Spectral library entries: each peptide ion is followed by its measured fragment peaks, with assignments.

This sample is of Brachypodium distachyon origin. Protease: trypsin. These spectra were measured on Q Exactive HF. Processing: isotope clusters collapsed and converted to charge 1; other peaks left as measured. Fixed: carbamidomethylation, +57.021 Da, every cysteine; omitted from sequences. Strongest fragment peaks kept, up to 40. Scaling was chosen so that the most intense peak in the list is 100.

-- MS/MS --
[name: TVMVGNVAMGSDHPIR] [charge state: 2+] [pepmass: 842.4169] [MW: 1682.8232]
#mass	rel. int.	label
129.10	72
130.09	37
136.08	42
147.11	57
173.13	39	a2
175.12	28	y1
187.14	17
201.12	61	b2
215.14	18
232.14	18
258.14	17
332.15	39
332.19	26
385.25	29	y3
522.31	45	y4
766.36	39
767.35	18
781.40	30	y7
812.42	39
867.41	18
912.43	30	y8
929.45	44
930.42	21
983.47	100	y9
1030.48	18	b11-NH3
1031.46	29
1032.96	15
1082.50	33
1116.58	85
1118.55	19
1125.53	28
1196.55	27
1253.60	89	y12
1352.63	15
1483.69	39
1595.76	44
1992.90	16
2193.03	95
2251.03	48
2378.10	80
Confidence: secure, 99%

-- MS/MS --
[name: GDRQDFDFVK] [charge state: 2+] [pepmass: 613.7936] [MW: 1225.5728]
#mass	rel. int.	label
110.07	55
120.08	51	Imm-F
129.10	81	y1-H2O
130.09	46	y1-NH3
136.08	17
147.11	64	y1
158.09	7
159.09	12
175.12	35
197.13	14
215.14	13
228.17	9	y2-H2O
244.17	6
246.18	14	y2
259.09	9
266.16	9
284.17	9
344.17	6
393.25	11	y3
572.24	16	b5
585.34	15
596.34	19
689.32	10
698.38	13
788.39	7
827.43	11
828.43	27
834.34	100	b7
885.43	14
885.44	16
941.51	31
953.41	8	a8
981.40	62	b8
982.50	76
983.49	9
1052.48	23	a9
1054.54	7	y8
1080.47	23	b9
1096.58	15
1206.66	7
Confidence: secure, 99%

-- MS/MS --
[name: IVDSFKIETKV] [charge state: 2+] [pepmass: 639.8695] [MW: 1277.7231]
#mass	rel. int.	label
120.08	30	Imm-F
129.10	67
130.09	5
136.08	5
147.11	10
175.12	4
185.16	100	a2
213.16	29	b2
219.15	5
230.15	11	internal TK
240.10	12
246.18	12	y2
276.17	4	internal FK
328.19	9	b3
347.23	11	y3
387.17	14
458.26	4	y4-H2O
476.28	8	y4
573.30	4
589.35	5	y5
590.34	5
591.31	11
690.38	5	b6
717.45	7	y6
720.36	13
793.46	14
803.47	4	b7
819.42	4
821.40	10
834.48	5
864.51	5	y7
932.51	14	b8
949.50	20
951.55	13	y8
967.51	4
1048.56	12	y9-H2O
1066.58	63	y9
1165.64	8
1165.65	12	y10
1278.73	29	prec
Confidence: secure, 99%